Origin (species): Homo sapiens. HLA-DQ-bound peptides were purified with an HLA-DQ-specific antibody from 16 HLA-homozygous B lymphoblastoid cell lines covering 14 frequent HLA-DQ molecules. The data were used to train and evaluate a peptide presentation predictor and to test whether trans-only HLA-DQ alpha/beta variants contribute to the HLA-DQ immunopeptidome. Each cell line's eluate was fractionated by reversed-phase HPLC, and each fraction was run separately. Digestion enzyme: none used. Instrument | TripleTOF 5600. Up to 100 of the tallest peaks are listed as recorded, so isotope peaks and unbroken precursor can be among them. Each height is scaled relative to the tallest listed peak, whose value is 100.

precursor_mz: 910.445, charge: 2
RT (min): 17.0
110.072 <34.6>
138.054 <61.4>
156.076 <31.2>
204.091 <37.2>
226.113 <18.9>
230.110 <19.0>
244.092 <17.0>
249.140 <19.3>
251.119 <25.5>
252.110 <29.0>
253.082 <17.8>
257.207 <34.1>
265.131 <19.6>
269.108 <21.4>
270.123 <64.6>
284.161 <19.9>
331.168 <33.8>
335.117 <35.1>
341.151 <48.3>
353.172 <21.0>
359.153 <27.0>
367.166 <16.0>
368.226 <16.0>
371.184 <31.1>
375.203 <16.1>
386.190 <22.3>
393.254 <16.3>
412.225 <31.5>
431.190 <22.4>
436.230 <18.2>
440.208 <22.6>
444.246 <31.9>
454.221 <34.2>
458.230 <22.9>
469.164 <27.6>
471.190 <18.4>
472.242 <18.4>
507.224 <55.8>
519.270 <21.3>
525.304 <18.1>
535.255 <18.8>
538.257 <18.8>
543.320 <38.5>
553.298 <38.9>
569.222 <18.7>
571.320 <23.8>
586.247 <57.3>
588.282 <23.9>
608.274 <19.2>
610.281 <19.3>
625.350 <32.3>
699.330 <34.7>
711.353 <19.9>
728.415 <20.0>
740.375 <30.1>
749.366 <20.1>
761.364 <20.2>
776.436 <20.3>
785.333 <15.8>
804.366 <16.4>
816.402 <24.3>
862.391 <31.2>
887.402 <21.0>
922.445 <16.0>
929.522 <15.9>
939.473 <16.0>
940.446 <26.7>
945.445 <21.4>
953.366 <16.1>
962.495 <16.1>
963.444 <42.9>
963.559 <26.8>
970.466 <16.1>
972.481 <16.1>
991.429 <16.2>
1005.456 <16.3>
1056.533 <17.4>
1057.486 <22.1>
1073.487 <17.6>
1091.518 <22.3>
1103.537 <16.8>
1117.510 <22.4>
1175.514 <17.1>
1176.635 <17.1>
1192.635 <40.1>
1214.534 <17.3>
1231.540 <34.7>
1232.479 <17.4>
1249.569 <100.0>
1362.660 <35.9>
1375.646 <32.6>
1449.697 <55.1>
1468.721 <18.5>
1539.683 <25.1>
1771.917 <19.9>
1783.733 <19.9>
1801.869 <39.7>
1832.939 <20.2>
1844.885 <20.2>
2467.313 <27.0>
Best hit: VPSSSLGTQTYICNVNH, probability 0.99
Modified residues: none
Elemental formula: C77H122N22O27S
Calculated mass: 1818.8570 Da
Matched intensity: 34%
Bonds covered: 11 of 16
Observed mass: 1818.875 Da
Labelled peaks:
156.076 y1+
270.123 y2+
586.247 y5+
699.330 y6+
862.391 y7+
963.444 y8+
1091.518 y9+
1249.569 y11+
1362.660 y12+
1449.697 y13+
284.161 b3+
458.230 b5+
571.320 b6+
252.110 y2-H2O+
569.222 y5-NH3+
945.445 y8-H2O+
1073.487 y9-H2O+
1175.514 y10-NH3+
1231.540 y11-H2O+
440.208 b5-H2O+
553.298 b6-H2O+
1103.537 b11-H2O+
543.320 a6+
331.168 internal TQT
472.242 internal PSSSL
110.072 imm(H)